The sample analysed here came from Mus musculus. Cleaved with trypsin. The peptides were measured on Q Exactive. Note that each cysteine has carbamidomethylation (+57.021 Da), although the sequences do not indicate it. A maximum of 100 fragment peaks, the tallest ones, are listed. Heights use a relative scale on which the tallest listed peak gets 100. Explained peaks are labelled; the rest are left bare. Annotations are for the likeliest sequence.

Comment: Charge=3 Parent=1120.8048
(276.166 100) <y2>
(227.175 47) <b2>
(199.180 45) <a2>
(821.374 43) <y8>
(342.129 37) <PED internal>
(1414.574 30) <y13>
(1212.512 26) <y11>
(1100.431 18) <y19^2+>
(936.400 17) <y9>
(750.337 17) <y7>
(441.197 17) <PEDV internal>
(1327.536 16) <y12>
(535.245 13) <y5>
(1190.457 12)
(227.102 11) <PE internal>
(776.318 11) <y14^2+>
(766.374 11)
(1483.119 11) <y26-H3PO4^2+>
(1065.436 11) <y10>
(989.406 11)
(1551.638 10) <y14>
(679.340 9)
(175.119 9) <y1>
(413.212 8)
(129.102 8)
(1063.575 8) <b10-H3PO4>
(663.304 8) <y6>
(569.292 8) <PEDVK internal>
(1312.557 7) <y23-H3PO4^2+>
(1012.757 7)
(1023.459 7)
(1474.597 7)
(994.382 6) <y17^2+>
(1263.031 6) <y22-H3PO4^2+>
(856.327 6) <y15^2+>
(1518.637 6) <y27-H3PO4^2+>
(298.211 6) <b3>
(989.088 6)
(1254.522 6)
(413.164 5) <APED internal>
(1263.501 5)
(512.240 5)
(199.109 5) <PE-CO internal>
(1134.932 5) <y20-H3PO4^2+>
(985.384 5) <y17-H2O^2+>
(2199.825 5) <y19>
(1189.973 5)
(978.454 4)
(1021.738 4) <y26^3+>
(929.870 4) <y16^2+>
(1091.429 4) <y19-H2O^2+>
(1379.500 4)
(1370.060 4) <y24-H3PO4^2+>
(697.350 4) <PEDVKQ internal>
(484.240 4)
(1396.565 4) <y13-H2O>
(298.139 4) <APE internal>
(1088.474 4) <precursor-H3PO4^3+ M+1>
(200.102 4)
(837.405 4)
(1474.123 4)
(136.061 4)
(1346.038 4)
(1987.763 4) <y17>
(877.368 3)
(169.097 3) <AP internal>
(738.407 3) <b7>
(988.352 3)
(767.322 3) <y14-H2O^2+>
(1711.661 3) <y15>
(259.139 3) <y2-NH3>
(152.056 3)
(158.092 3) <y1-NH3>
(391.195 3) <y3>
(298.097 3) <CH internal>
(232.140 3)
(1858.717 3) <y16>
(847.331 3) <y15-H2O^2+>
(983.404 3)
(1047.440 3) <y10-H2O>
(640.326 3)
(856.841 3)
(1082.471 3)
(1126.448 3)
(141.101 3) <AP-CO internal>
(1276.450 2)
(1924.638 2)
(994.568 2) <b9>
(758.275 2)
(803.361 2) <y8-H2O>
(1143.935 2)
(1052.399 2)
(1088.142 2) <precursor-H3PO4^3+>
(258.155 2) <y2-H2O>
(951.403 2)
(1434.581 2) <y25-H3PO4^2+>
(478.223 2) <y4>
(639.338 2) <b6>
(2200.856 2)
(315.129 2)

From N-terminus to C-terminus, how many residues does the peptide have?
Number of residues: 29.

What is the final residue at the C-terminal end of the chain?
R = arginine.

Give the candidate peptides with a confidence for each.
LLAPEDVKQS(ph)PDEFCHSDFEDASQGSDTR, 0.99